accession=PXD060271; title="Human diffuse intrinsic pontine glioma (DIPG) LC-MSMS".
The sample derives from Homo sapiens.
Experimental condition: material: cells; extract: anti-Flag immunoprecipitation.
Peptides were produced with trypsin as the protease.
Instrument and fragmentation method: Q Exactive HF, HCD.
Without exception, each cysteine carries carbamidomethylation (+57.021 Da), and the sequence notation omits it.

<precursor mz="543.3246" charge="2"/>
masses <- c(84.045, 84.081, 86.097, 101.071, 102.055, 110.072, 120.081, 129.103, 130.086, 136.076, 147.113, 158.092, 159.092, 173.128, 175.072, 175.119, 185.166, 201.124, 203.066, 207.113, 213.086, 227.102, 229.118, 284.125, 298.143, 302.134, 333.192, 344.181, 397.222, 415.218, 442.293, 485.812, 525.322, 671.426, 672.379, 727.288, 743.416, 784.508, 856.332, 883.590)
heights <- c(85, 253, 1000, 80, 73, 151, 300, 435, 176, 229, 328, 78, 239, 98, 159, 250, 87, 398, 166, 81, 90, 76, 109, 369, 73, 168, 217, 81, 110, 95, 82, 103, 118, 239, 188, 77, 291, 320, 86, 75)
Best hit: DSVLKPLWK 99%
Modifications: none
Formula: C52H84N12O13
Precursor mass error: +6.0 ppm
Intensity explained: 60%
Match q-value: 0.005
Source protein: Splicing factor 3B subunit 1 (SF3B1, O75533)
Position in protein: 725-733
Organism: Homo sapiens
Precursor neutral mass: 1084.635 Da
Termini: one end was not made by the enzyme
Residues the ladder does not order: K5-L7
Ion assignments: 147.11 -> y1, 333.19 -> y2, 671.43 -> y5, 784.51 -> y6, 442.29 -> y7 2+, 485.81 -> y8 2+, 203.07 -> b2, 302.13 -> b3, 415.22 -> b4, 129.10 -> y1-H2O, 130.09 -> y1-NH3, 525.32 -> y4-H2O, 284.13 -> b3-H2O, 175.07 -> a2, 397.22 -> int. PLW, 84.08 -> K-NH3 immonium, 86.10 -> L/I immonium, 159.09 -> W immonium